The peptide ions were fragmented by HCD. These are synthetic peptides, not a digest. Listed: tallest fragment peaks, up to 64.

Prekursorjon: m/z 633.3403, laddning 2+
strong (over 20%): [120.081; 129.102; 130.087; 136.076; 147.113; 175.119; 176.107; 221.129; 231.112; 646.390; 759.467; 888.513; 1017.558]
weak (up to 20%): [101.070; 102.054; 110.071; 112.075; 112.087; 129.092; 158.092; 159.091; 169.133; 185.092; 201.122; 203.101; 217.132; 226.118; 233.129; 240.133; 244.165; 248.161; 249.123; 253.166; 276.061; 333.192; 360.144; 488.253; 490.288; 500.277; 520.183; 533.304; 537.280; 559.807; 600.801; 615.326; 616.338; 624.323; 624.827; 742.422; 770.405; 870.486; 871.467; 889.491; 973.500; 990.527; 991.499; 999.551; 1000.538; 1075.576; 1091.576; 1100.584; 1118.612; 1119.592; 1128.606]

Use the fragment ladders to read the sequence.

The precursor is at m/z 633.3403, its charge is 2+, and its neutral mass is 1264.666 Da.

y series from the C-terminal end, starting value H2O + H+ (19.018):
y1 147.113: +128.095 = K
y2 248.161: +101.048 = T
y4 533.304: +285.143 = possibly E + R, or V + W
y5 646.390: +113.086 = L/I
y6 759.467: +113.077 = L/I
y7 888.513: +129.046 = E
y8 1017.558: +129.045 = E
y9 1118.612: +101.054 = T
The whole peptide (MH+) lies 147.06 above the last y ion, matching F

Putting the steps together: FTEELL[285.143]TK. This is not a full sequence. Mass does not tell L from I, so L stands for either.

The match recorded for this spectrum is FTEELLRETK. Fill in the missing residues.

285.143 = RE (calculated 285.144)
Its calculated mass is 1264.666 Da, and the precursor gives 1264.666.

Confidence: 0.99
Peak annotations: 102.054 = immonium E | 112.087 = immonium R-17 | 120.081 = immonium F | 129.102 = y1-18 | 130.087 = y1-17 | 147.113 = y1 | 221.129 = a2 | 231.112 = b2-18 | 248.161 = y2 | 249.123 = b2 | 500.277 = y8-18^2+ | 533.304 = y4 | 559.807 = y9^2+ | 624.827 = parent-17^2+ | 646.390 = y5 | 759.467 = y6 | 871.467 = b7-18 | 888.513 = y7 | 999.551 = y8-18 | 1000.538 = y8-17 | 1017.558 = y8 | 1100.584 = y9-18 | 1118.612 = y9